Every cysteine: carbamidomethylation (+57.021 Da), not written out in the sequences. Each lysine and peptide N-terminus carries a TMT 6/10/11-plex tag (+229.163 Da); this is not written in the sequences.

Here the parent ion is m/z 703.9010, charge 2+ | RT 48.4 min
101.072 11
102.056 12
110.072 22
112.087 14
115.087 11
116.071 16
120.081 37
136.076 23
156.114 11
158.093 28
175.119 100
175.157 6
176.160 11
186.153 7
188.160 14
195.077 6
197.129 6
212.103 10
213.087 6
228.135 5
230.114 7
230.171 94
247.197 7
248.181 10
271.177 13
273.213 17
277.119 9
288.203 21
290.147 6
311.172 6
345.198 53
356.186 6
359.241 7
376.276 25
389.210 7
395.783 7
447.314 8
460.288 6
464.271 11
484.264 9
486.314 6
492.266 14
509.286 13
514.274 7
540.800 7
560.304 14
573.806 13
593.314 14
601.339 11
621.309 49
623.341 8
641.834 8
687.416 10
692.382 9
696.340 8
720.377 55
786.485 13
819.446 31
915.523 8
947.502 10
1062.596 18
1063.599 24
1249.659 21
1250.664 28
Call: DFEVVQTALR (90%)
Mods: only the fixed ones; Chemical formula: C60[13C]4H104N15[15N]O19; Mass error: +7.5 ppm; Bonds covered: 9 of 9; Taxon: Mus musculus; Residues whose order the peaks leave open: none
Identified fragments:
y_1 +R	175.12
y_2 +L	288.20
y_3 +A	359.24
y_4 +T	460.29
y_6 +VQ	687.42
y_7 +V	786.49
y_8 +E	915.52
y_9 +F	1062.60
b_1 +D	345.20
b_2 +F	492.27
b_3 +E	621.31
b_4 +V	720.38
b_5 +V	819.45
b_6 +Q	947.50
y_1-NH3	158.09
y_2-NH3	271.18
a_2	464.27
a_3	593.31
a_4	692.38
int(QT-H2O)	212.10
int(VQ)	228.14
int(QT)	230.11
int(FE)	277.12
immonium Q	101.07
immonium E	102.06
immonium R-NH3	112.09
immonium F	120.08
intact tag	230.17

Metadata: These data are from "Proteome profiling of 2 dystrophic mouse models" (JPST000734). Sample source (organism): Mus musculus. Recorded for this sample: strain: C57BL/6 background; material: tibialis anterior muscle; health: mixed: healthy and Duchenne muscular dystrophy models; multiplexed genotypes: wild type, mdx, mdx52 (3 mice each); fraction: IEF fraction 33. Proteins were cut into peptides with trypsin. These are HCD spectra acquired on Q Exactive.